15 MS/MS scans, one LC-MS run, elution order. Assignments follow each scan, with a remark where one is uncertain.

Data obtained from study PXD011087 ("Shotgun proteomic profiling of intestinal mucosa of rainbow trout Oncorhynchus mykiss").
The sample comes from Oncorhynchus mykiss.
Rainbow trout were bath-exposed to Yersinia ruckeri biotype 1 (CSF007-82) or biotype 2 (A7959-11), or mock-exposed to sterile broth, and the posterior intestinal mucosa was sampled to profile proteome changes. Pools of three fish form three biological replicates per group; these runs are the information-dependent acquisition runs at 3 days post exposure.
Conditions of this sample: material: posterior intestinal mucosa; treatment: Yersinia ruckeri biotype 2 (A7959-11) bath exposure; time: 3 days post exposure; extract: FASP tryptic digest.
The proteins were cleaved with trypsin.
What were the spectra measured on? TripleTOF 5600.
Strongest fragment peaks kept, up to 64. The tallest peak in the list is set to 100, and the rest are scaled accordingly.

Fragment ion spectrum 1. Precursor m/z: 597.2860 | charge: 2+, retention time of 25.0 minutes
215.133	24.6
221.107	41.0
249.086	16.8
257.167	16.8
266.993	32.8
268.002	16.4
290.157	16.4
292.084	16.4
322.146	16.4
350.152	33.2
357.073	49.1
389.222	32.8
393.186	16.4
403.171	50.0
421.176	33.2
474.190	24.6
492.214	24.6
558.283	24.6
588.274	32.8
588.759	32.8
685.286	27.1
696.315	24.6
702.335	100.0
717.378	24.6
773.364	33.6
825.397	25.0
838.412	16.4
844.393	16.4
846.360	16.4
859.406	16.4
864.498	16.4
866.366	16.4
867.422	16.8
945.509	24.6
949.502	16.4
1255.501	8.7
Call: not identified

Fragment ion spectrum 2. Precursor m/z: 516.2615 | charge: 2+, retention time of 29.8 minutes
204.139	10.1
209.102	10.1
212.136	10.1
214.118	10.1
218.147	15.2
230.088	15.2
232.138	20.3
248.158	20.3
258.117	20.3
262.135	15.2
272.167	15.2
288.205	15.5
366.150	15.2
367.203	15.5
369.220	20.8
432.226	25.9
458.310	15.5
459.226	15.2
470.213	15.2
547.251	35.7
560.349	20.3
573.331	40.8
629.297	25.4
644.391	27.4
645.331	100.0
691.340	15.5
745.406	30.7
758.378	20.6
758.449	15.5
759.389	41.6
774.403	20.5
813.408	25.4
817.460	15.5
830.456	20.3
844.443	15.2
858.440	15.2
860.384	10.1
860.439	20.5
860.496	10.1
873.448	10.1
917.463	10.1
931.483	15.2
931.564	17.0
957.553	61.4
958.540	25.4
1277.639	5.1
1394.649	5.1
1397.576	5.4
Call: TGNGEDLGLR
Posterior probability: 85%
Fragment matches: y5 (573.331), y2 (288.205), y4 (458.310), y8 (873.448)

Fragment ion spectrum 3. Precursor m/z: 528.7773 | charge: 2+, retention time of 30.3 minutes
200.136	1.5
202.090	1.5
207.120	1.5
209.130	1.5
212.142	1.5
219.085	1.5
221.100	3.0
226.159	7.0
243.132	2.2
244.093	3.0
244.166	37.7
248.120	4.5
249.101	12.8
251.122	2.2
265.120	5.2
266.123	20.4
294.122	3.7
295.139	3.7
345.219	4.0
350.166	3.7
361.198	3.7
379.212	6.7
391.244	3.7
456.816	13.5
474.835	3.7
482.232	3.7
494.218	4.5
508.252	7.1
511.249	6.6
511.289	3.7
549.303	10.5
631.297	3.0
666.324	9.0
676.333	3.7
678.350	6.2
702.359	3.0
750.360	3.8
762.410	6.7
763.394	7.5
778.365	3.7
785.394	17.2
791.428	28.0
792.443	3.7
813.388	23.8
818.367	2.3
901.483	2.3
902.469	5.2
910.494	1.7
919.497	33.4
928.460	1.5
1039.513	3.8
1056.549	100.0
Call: HQLETGFPK
Posterior probability: 99%
Fragment matches: parent (1056.549), y2 (244.166), y8 (919.497), y7 (791.428), b7 (813.388), b2 (266.123), a7 (785.394), b2-NH3 (249.101), y5 (549.303), b6 (666.324), b4 (508.252), b3 (379.212), y6 (678.350), y8-NH3 (902.469), b3-H2O (361.198), y8-H2O (901.483), internal LE (243.132)

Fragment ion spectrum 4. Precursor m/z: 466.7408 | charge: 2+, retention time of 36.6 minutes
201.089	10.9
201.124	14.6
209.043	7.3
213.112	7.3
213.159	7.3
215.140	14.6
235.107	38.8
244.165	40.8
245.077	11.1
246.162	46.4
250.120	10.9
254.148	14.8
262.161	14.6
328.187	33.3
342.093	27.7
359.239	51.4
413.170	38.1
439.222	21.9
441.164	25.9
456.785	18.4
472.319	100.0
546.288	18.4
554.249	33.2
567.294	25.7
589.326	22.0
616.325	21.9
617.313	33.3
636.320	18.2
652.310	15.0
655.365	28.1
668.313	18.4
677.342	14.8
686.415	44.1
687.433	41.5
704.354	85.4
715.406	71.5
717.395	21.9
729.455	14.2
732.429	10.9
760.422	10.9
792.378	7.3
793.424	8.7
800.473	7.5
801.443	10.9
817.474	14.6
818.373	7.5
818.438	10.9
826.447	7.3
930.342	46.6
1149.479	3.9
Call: no peptide assigned

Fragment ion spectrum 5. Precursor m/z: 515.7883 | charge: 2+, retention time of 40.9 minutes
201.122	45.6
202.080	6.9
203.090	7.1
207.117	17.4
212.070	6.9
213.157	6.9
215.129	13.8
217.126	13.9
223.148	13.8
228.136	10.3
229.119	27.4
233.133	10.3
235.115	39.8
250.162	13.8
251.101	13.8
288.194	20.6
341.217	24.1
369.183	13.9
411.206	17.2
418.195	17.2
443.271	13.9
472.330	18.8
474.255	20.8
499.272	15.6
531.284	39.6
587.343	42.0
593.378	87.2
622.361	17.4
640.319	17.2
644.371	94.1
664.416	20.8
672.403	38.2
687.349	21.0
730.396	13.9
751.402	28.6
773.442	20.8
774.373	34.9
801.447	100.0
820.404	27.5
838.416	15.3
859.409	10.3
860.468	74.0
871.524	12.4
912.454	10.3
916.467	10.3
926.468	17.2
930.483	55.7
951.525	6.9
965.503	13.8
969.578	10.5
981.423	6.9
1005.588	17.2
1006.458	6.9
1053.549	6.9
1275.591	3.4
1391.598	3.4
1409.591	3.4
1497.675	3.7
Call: none found

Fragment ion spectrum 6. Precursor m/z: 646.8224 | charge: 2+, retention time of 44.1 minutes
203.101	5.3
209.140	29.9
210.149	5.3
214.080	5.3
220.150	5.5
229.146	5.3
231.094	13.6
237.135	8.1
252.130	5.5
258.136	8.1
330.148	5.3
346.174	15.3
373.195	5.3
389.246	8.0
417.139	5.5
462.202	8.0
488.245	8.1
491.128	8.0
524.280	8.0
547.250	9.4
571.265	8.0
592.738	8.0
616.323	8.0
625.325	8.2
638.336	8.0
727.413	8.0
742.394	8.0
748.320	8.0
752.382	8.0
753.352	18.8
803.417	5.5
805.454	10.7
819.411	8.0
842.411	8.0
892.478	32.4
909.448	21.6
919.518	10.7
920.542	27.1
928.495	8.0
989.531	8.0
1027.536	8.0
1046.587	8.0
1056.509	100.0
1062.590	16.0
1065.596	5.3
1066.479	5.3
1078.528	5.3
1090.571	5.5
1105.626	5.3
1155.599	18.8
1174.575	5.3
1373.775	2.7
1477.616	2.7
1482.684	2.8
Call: HVFGVFNTESR
Posterior probability: 85%
Fragment matches: y9 (1056.509), a2 (209.140), y8 (909.448), y6 (753.352), y10 (1155.599), b2 (237.135)

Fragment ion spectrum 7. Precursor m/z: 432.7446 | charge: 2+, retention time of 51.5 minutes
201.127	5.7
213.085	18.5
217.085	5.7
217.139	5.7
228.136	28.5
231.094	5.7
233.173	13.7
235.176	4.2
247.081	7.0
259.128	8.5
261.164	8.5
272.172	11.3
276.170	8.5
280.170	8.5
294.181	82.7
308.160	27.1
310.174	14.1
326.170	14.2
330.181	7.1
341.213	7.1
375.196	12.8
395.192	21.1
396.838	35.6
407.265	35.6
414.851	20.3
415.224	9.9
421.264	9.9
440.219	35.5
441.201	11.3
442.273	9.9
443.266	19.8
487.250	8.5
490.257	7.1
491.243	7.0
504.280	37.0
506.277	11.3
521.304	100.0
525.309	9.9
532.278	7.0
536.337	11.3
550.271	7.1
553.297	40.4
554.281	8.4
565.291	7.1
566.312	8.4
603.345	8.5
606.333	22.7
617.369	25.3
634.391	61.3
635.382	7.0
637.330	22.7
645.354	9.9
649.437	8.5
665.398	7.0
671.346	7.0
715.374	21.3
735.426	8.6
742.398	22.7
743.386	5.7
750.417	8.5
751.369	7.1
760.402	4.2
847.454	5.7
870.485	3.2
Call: ETLNLFK
Posterior probability: 90%
Fragment matches: y4 (521.304), y2 (294.181), y5 (634.391), b5-H2O (553.297), y4-NH3 (504.280), y3 (407.265), b4-H2O (440.219), y5-NH3 (617.369), b2-H2O (213.085), b3-H2O (326.170), b4-NH3 (441.201), y6 (735.426), y2-H2O (276.170), b5-NH3 (554.281), b2 (231.094)

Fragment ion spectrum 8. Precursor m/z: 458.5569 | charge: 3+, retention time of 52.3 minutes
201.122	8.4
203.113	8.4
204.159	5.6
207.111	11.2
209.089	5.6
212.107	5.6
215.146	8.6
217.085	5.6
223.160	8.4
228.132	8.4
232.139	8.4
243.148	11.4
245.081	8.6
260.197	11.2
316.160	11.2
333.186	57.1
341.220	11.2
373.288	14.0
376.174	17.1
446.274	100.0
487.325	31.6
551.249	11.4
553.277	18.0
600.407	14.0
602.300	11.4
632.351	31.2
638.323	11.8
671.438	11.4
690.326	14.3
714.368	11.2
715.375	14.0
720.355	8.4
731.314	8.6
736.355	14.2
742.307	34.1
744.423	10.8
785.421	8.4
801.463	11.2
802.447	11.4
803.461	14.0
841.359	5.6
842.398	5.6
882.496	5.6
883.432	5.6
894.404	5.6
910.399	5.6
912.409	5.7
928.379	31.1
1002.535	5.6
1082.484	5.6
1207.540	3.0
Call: DKDGYYWITGR
Posterior probability: 90%
Fragment matches: y4 (446.274), y3 (333.186), b6 (742.307), y5 (632.351), b7 (928.379), y3-NH3 (316.160), y2 (232.139)

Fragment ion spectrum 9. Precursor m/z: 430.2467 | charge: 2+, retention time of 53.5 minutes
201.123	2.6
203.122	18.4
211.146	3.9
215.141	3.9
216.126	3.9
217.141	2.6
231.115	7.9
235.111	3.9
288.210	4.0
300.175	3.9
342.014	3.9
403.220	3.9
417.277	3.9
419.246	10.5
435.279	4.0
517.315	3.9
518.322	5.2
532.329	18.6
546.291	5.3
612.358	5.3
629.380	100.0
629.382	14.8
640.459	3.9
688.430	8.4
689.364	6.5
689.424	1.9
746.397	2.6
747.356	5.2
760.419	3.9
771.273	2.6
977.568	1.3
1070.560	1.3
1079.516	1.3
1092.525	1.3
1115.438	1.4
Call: VMPLMIR
Posterior probability: 95%
Fragment matches: y5 (629.380), y4 (532.329), a2 (203.122), y3 (419.246), b2 (231.115), y5-NH3 (612.358), internal PL (211.146), a3 (300.175), y6 (760.419)

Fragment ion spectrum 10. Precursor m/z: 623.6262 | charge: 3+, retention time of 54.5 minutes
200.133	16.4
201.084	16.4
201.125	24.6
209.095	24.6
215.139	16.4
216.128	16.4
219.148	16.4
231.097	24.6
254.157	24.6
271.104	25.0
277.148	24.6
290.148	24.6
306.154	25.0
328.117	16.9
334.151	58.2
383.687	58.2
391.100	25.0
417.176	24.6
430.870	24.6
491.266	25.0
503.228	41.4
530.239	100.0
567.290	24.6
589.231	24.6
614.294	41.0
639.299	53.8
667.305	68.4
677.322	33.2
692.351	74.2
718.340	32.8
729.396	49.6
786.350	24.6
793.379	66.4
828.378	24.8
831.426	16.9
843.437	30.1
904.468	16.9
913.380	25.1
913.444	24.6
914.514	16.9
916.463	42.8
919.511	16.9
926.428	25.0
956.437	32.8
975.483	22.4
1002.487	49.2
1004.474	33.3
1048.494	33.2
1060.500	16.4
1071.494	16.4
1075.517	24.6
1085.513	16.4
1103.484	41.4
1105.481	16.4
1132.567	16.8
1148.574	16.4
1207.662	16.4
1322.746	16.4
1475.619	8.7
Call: [-17.0265]-QRFDHVFYTGNSMVGK
Posterior probability: 80%
Fragment matches: b4 (530.239), y7 (692.351), b5 (667.305), y8 (793.379), b5²⁺ (334.151), b6²⁺ (383.687), a5 (639.299), b12²⁺ (718.340), y9 (956.437), b7 (913.444), y10-H2O (1085.513)

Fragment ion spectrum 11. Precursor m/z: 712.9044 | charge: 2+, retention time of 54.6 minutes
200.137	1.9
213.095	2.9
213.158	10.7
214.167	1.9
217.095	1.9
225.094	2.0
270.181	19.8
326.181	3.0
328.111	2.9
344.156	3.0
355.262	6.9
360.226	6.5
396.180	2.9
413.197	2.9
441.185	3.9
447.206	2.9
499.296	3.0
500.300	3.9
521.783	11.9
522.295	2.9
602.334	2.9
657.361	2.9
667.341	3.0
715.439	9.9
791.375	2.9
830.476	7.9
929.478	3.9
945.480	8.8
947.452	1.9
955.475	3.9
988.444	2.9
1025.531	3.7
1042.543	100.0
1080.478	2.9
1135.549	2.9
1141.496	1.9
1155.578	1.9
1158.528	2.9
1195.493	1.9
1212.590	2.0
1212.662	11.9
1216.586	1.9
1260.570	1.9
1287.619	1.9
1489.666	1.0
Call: LVGIPDDIIEKGR
Posterior probability: 90%
Fragment matches: y9 (1042.543), b3 (270.181), y9²⁺ (521.783), y11 (1212.662), b2 (213.158), y6 (715.439), y7 (830.476), y9-NH3 (1025.531), internal PDD (328.111)

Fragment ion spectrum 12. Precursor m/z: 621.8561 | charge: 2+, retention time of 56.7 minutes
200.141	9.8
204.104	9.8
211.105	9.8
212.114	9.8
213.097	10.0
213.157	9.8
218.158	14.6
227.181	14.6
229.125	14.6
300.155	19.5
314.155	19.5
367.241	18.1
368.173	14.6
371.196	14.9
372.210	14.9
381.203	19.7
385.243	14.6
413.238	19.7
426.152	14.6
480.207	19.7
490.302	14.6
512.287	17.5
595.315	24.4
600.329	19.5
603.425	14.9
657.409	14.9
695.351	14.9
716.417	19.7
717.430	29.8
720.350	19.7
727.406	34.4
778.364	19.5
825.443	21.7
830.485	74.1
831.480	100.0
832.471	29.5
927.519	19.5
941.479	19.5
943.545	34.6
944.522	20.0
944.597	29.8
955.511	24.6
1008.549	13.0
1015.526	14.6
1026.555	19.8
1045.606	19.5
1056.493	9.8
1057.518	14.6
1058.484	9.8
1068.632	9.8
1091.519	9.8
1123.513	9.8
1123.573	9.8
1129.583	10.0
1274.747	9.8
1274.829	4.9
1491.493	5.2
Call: none found

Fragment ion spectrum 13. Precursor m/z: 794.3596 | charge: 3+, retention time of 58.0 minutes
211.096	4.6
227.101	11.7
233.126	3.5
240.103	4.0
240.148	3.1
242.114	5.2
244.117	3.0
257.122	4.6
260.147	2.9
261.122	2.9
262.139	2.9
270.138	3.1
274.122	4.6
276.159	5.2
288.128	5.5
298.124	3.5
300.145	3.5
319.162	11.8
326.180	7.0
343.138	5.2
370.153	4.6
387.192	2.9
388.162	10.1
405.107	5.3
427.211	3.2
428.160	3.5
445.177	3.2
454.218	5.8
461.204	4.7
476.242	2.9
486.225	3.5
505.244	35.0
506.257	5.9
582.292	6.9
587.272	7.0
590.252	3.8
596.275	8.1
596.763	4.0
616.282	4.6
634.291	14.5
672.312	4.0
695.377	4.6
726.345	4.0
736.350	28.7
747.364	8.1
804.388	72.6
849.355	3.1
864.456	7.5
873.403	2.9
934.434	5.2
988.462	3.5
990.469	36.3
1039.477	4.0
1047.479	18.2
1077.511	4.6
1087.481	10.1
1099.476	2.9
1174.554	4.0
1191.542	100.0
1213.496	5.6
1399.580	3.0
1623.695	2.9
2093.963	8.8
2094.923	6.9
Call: DATPEVQQIC[+57.0215]DEMKPYAEEK
Posterior probability: 90%
Fragment matches: y6 (736.350), y17²⁺ (1047.479), y17 (2093.963), y7 (864.456), y2 (276.159), y15²⁺ (934.434), y11 (1399.580), y3-H2O (387.192), y4 (476.242), y13-NH3 (1623.695)

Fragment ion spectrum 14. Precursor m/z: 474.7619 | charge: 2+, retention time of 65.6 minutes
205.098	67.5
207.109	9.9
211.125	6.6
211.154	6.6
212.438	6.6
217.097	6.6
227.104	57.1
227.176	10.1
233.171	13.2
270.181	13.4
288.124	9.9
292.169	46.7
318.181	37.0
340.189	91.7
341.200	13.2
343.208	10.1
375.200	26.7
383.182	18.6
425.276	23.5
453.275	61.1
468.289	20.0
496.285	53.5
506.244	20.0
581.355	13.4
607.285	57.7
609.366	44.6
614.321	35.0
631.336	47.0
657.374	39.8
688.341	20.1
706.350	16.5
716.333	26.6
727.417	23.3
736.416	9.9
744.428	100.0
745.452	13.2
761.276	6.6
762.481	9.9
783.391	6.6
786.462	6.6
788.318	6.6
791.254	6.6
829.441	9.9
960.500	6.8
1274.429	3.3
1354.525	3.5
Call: no confident match

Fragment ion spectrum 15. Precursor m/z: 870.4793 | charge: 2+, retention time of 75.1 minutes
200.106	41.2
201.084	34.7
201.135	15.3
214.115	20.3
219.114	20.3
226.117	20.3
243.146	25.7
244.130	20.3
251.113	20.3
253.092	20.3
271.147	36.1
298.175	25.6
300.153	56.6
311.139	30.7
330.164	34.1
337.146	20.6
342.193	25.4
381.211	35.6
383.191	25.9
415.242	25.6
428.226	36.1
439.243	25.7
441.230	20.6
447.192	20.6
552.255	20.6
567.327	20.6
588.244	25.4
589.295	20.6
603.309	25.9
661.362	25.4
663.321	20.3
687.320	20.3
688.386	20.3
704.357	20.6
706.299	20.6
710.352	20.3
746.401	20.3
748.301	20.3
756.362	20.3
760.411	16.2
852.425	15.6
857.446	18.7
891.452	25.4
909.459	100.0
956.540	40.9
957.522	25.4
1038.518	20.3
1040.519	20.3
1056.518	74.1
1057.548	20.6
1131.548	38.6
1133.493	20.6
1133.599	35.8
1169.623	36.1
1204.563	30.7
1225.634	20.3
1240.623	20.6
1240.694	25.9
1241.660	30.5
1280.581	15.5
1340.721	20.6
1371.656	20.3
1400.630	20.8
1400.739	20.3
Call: unidentified